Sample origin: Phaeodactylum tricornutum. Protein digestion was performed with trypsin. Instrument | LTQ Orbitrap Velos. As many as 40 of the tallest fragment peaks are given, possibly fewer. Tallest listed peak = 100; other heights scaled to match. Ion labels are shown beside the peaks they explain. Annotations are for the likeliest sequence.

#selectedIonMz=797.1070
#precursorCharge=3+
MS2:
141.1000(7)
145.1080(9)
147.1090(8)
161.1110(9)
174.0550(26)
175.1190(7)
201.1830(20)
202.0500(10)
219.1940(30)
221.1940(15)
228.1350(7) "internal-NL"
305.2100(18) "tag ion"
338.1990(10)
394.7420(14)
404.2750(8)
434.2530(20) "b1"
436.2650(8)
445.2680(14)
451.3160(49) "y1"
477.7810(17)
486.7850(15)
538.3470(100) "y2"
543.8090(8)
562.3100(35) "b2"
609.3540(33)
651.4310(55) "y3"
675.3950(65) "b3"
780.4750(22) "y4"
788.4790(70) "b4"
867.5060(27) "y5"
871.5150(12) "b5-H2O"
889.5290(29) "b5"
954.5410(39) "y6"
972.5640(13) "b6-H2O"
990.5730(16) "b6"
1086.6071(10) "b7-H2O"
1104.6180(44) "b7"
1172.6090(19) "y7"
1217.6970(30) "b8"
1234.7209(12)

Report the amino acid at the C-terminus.
It is lysine (K).

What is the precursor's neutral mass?
Computed: 2388.299 Da. Method: (m/z − 1.00728) × 3.

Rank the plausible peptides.
[iTRAQ8plex]-EQILTTNLW[Dioxidation]SSELSK[iTRAQ8plex] - fairly high, 90%